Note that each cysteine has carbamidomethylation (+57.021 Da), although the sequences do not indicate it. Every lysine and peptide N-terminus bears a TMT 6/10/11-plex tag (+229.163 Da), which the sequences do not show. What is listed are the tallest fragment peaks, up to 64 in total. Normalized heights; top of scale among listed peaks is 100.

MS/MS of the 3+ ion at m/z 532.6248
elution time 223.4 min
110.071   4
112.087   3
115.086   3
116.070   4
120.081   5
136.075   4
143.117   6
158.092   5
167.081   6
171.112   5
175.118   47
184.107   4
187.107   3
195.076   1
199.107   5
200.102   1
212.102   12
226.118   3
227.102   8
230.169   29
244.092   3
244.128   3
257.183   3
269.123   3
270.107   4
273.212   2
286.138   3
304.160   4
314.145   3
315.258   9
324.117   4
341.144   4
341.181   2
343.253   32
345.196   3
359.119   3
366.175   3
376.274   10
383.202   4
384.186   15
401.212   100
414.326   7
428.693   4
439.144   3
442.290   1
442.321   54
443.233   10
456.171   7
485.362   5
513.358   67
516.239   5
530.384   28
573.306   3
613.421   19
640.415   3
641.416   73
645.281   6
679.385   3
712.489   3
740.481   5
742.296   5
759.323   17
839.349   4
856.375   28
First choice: LVAQVPNEDPER - 0.99
Molecular formula: C66[13C]4H115N18[15N]O23; Theoretical neutral mass: 1594.8518 Da; Error: +0.5 ppm; Bonds covered: 11 of 11; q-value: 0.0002; Observed mass: 1594.853 Da
Peak annotations:
110.071   4 = unknown
112.087   3 = imm(R-NH3)
115.086   3 = unknown
116.070   4 = unknown
120.081   5 = unknown
136.075   4 = unknown
143.117   6 = int VA-CO
158.092   5 = y(1)-NH3
167.081   6 = unknown
171.112   5 = int VA
175.118   47 = y(1)
184.107   4 = int PN-CO
187.107   3 = unknown
195.076   1 = unknown
199.107   5 = int PE-CO
200.102   1 = int AQ
212.102   12 = int PN
226.118   3 = unknown
227.102   8 = int PE
230.169   29 = whole tag
244.092   3 = int NE
244.128   3 = unknown
257.183   3 = unknown
269.123   3 = unknown
270.107   4 = unknown
273.212   2 = unknown
286.138   3 = unknown
304.160   4 = y(2)
314.145   3 = unknown
315.258   9 = a(1)
324.117   4 = unknown
341.144   4 = int PNE
341.181   2 = unknown
343.253   32 = b(1)
345.196   3 = unknown
359.119   3 = int NED
366.175   3 = unknown
376.274   10 = unknown
383.202   4 = y(3)-H2O
384.186   15 = y(3)-NH3
401.212   100 = y(3)
414.326   7 = a(2)
428.693   4 = y(7)²⁺
439.144   3 = unknown
442.290   1 = unknown
442.321   54 = b(2)
443.233   10 = unknown
456.171   7 = int PNED
485.362   5 = a(3)
513.358   67 = b(3)
516.239   5 = y(4)
530.384   28 = unknown
573.306   3 = unknown
613.421   19 = a(4)
640.415   3 = unknown
641.416   73 = b(4)
645.281   6 = y(5)
679.385   3 = unknown
712.489   3 = a(5)
740.481   5 = b(5)
742.296   5 = y(6)-NH3
759.323   17 = y(6)
839.349   4 = y(7)-NH3
856.375   28 = y(7)

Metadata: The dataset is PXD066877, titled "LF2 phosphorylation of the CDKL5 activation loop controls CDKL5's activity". Biological source: Chlamydomonas reinhardtii. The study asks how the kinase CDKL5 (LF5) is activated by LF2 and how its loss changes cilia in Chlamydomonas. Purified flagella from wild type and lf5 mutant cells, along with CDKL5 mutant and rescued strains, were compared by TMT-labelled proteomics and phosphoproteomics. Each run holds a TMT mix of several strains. Digest: trypsin. Fragmentation used: HCD.